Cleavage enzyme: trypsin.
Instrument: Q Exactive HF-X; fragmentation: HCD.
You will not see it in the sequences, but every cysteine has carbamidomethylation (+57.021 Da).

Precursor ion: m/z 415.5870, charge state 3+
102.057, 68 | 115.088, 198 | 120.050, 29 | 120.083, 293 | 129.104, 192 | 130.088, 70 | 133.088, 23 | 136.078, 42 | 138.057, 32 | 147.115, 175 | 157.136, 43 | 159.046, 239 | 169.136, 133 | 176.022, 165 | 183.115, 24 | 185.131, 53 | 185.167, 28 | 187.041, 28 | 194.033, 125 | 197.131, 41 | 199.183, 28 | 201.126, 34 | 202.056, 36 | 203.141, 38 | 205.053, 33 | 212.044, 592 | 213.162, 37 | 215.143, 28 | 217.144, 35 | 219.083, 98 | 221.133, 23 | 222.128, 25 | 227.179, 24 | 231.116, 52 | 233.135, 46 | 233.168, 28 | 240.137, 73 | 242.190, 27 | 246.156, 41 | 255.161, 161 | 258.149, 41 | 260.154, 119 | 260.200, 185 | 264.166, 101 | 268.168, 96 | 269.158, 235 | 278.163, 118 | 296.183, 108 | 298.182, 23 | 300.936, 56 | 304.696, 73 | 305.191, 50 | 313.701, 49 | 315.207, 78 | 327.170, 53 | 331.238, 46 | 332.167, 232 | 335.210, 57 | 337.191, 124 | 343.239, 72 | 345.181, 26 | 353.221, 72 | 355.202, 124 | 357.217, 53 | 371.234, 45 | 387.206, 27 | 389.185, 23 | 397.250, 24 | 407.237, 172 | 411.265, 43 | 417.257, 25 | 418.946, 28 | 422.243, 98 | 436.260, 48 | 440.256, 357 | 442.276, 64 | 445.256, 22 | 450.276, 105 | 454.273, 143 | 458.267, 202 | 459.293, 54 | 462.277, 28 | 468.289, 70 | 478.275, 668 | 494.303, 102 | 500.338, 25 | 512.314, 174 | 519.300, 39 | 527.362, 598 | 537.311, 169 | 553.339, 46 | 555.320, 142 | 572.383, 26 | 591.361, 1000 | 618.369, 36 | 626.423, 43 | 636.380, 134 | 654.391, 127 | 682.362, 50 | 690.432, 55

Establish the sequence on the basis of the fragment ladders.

The precursor m/z of 415.5870 at charge 3+ translates to a neutral mass of 1243.739 Da.

We read the y series from the C-terminus, starting from water plus a proton (19.018):
y1 147.115: +128.097 = K
y2 260.200: +113.085 = L/I
y3 407.237: +147.037 = M(+15.99)
y4 478.275: +71.038 = A
y5 591.361: +113.086 = L/I
y6 690.432: +99.071 = V
Last y ion to whole peptide (MH+): 554.31 = an open gap

For the b series, read from the N-terminus and start from a proton (1.007):
b2 258.149: +257.142 = a gap consistent with E + K, or R + T
b3 371.234: +113.085 = L/I
b4 458.267: +87.033 = S
b5 555.320: +97.053 = P
b6 654.391: +99.071 = V

That gives <257.142>LSPVLAM(ox)LK; these steps do not settle the rest. Any L could be I.

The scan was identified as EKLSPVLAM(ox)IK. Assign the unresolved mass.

257.142 = EK (calculated 257.138)
The peptide's calculated mass is 1243.721 Da.

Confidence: 99%
Peak labels:
a1	102.057
y1-18	129.104
y1-17	130.088
y1	147.115
internal LA-28	157.136
internal PV-28	169.136
internal LS-18	183.115
internal LA	185.131
internal VL-28	185.167
internal PV	197.131
internal LS	201.126
internal VL	213.162
internal AM(ox)	219.083
b2-18	240.137
y2-18	242.190
b2	258.149
y2	260.200
b5-18(2+)	269.158
b5(2+)	278.163
y5(2+)	296.183
internal LSP	298.182
internal LAM(ox)	332.167
a3	343.239
b3-18	353.221
b3	371.234
internal LSPV	397.250
y3	407.237
b4-18	440.256
internal LAM(ox)I	445.256
b4	458.267
y4	478.275
y9(2+)	494.303
y5-64	527.362
b5-18	537.311
b5	555.320
y5	591.361
b6-18	636.380
b6	654.391
y6	690.432